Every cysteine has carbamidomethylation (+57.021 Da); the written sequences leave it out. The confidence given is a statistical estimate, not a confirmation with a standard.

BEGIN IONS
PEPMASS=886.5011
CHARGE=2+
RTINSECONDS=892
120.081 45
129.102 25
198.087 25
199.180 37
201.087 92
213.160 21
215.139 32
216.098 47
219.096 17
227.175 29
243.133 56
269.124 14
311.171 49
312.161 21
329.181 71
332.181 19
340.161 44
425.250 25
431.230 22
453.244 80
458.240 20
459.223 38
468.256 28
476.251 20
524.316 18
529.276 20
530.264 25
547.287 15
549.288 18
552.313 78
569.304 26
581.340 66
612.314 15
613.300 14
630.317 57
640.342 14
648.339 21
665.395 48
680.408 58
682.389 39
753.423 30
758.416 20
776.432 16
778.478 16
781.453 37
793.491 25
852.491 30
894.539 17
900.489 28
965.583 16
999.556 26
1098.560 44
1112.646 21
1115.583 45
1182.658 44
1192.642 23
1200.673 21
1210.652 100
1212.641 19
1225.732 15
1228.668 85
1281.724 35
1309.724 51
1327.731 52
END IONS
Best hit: QSLFATKPGGGALVLLEA - 99%
Molecular formula: C81H134N20O24; Intensity explained: 61%; Order not fixed by the main ion series: Q1-S2, P8-A12, E17-A18
Labelled peaks:
120.081 → F immonium
198.087 → b2-H2O
199.180 → internal-LL-CO
201.087 → y2-H2O
213.160 → internal-LV
215.139 → internal-LE-CO
216.098 → b2
219.096 → y2
227.175 → internal-LL
243.133 → internal-LE
269.124 → internal-PGGG
311.171 → b3-H2O
329.181 → b3
332.181 → y3
340.161 → internal-PGGGA
453.244 → internal-PGGGAL
458.240 → b4-H2O
459.223 → b4-NH3
476.251 → b4
529.276 → b5-H2O
530.264 → b5-NH3
547.287 → b5
549.288 → b12-H2O²⁺
630.317 → b6-H2O
648.339 → b6
758.416 → b7-H2O
776.432 → b7
1098.560 → b12-NH3
1115.583 → b12
1200.673 → a13
1210.652 → b13-H2O
1228.668 → b13
1309.724 → b14-H2O
1327.731 → b14

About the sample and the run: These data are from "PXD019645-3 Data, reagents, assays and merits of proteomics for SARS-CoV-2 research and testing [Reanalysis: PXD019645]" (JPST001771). Experimental condition: material: cells. The sample was digested using trypsin. Data acquired on Orbitrap Fusion Lumos.